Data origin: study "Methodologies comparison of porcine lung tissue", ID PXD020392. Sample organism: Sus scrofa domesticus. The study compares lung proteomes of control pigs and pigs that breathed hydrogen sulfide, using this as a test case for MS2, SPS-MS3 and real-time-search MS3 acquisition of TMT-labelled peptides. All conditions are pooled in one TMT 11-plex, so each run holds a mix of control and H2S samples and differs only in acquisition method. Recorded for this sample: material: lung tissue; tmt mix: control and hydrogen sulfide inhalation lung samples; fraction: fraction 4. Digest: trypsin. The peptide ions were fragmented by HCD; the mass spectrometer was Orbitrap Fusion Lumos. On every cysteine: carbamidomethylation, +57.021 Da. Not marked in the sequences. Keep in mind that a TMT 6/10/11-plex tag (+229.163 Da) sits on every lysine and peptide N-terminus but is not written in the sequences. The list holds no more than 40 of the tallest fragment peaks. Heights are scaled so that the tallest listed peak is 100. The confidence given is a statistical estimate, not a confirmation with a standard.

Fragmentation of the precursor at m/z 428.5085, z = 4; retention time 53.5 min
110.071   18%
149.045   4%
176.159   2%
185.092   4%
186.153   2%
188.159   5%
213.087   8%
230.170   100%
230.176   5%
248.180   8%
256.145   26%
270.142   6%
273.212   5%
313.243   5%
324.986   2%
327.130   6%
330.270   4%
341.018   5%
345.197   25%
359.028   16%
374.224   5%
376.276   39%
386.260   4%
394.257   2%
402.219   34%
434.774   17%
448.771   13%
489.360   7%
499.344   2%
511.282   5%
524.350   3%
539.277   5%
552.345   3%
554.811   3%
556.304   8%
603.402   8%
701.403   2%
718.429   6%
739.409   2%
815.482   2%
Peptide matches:
#1 N(+0.98)GHKPDNIK - confident, 99%
Theoretical neutral mass: 1710.0033 Da
Precursor error: +0.9 ppm
Explained intensity: 70%
Bonds covered: 8 of 8
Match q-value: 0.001
Neutral mass: 1710.005 Da
Peak identities: [(110.071, "imm(H)"), (185.092, "int. PD-CO"), (213.087, "int. PD"), (230.170, "tag ion"), (270.142, "b_3++"), (327.130, "int. PDN"), (345.197, "b_1+"), (374.224, "a_2+"), (376.276, "y_1+"), (402.219, "b_2+"), (448.771, "b_4++"), (489.360, "y_2+"), (511.282, "a_3+"), (539.277, "b_3+"), (552.345, "int. GHK"), (554.811, "b_6++"), (603.402, "y_3+"), (701.403, "y_4-NH3+"), (718.429, "y_4+"), (815.482, "y_5+")]